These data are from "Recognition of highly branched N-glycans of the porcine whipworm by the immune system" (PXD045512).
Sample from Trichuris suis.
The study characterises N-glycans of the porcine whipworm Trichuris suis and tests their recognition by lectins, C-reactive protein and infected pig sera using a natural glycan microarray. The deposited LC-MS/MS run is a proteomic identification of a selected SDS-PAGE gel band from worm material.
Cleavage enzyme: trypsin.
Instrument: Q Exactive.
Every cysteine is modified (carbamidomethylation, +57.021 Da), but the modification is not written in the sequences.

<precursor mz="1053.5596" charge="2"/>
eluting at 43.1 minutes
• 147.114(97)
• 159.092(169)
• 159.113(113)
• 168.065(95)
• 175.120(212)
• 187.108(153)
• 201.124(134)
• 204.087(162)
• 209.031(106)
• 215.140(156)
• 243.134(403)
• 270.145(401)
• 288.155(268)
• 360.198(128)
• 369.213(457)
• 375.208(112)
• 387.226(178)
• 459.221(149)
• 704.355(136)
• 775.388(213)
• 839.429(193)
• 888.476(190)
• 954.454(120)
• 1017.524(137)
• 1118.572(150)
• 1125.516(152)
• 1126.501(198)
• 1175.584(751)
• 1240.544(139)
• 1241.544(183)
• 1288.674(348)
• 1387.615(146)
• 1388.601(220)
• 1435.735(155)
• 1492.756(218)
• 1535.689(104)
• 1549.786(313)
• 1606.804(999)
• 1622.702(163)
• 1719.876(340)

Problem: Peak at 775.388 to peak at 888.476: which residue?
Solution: For a gap of 113.088, the match is leucine or isoleucine (L/I), with residue mass 113.084.

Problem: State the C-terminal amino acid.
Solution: The residue is arginine (R).

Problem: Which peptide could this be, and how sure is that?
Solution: SVTVIGGGFLGTELACALANR [99%]

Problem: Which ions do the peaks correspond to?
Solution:
159.113,a2+
175.120,y1+
187.108,b2+
201.124,int. VT
270.145,b3-H2O+
288.155,b3+
360.198,y3+
369.213,b4-H2O+
387.226,b4+
704.355,y6+
775.388,y7+
888.476,y8+
1017.524,y9+
1118.572,y10+
1175.584,y11+
1288.674,y12+
1435.735,y13+
1492.756,y14+
1549.786,y15+
1606.804,y16+
1719.876,y17+
Apparently also in the isolation window: IEIESFFDGNDFSESLTR (2+, m/z 1053.49): b2+ 243.134, y7+ 839.429, y8+ 954.454, y10+ 1125.516, y11+ 1240.544, y12+ 1387.615